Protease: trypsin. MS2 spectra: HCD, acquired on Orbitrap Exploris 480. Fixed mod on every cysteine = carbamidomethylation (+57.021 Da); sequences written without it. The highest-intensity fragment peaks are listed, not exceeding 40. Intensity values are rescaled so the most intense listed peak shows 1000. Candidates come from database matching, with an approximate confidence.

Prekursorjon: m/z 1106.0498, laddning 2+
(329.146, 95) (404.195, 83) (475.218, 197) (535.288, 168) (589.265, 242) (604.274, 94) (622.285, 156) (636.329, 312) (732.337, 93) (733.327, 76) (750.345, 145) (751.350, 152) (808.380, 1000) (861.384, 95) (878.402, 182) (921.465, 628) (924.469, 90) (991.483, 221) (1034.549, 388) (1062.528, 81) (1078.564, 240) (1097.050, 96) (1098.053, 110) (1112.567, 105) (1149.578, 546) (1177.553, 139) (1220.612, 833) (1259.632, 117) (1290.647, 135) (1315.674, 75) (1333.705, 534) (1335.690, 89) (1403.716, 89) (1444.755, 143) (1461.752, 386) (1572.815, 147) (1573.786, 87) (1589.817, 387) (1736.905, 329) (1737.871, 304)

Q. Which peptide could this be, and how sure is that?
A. TSSAQFQQLADIIGDTSSSVR, probability 99%

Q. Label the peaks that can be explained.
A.
- y5, 535.288
- y6, 636.329
- y7, 751.350
- y8, 808.380
- y9, 921.465
- y10, 1034.549
- y11, 1149.578
- y12, 1220.612
- y13, 1333.705
- y14, 1461.752
- y15, 1589.817
- y16, 1736.905
- b5, 475.218
- b6, 622.285
- b7, 750.345
- b8, 878.402
- b9, 991.483
- b10, 1062.528
- b11, 1177.553
- b12, 1290.647
- b13, 1403.716
- y13-H2O, 1315.674
- y14-NH3, 1444.755
- y15-NH3, 1572.815
- y17-NH3^2, 924.469
- b4-H2O, 329.146
- b6-H2O, 604.274
- b7-H2O, 732.337
- b7-NH3, 733.327
- b8-NH3, 861.384
- precursor-H2O^2, 1097.050
- QFQ internal, 404.195